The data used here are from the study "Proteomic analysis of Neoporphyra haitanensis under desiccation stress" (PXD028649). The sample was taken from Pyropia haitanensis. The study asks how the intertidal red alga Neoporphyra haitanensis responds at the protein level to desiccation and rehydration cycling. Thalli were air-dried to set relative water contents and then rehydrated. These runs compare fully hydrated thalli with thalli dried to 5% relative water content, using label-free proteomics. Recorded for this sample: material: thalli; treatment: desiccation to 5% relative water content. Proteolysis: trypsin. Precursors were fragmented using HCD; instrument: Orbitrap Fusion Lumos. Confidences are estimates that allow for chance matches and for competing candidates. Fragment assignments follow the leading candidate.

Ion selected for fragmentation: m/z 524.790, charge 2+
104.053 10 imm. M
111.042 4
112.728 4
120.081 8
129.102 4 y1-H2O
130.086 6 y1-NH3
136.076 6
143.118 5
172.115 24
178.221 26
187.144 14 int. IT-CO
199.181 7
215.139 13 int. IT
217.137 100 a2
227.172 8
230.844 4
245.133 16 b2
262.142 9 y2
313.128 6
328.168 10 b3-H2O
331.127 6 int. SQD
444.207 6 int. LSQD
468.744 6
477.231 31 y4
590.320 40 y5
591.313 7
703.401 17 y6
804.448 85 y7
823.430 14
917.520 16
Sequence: MITILSQDK (prob. 99%)
PTMs: none | Chemical formula: C45H81N11O15S | Matched intensity: 72% | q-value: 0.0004 | Neutral mass: 1047.565 Da | Residues whose order the peaks leave open: M1-I2, S6-Q7, D8-K9